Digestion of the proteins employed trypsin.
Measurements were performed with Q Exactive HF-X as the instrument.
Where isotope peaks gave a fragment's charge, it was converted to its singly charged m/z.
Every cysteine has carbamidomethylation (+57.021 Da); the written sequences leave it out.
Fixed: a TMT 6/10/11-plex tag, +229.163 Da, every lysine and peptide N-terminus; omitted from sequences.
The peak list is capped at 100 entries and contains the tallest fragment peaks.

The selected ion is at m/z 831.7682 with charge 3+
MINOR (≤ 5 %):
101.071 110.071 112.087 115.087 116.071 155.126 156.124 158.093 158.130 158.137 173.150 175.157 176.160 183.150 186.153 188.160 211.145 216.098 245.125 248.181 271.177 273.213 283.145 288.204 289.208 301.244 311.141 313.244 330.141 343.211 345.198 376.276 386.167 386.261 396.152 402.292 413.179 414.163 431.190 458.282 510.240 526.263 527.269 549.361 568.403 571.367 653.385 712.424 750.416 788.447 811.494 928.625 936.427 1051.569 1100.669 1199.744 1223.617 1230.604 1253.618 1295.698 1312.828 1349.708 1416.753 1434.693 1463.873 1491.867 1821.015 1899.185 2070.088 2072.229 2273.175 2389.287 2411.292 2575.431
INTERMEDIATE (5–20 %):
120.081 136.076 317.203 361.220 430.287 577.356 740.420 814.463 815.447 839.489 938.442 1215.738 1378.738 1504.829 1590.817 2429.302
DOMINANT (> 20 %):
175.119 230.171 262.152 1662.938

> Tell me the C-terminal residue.
The residue is arginine (R).

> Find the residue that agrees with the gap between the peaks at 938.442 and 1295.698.
With a residue mass of 357.258, lysine (K) with a TMT 6/10/11-plex tag matches the gap of 357.256.

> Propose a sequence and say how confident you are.
1. SIFYVPDM(ox)KPSMFDVSR 0.95

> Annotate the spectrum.
230.17 whole tag, 175.12 y1, 262.15 y2, 1378.74 y10-64, 361.22 y3, 740.42 b4, 577.36 b3, 1590.82 y12-64, 317.20 b1, 430.29 b2, 839.49 b5, 120.08 immonium F, 136.08 immonium Y, 938.44 y8, 158.09 y1-17, 402.29 a2, 289.21 a1, 712.42 a4, 245.13 y2-17, 1051.57 b7, 549.36 a3, 112.09 immonium R-17, 1491.87 b9-64, 811.49 a5, 1295.70 y9, 343.21 y3-18

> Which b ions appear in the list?
b1, b2, b3, b4, b5 and b7.

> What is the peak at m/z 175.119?
Peak at m/z 175.119, assigned y1: the last residue (R), charge 1+.

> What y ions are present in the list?
y1, y2, y3, y8 and y9.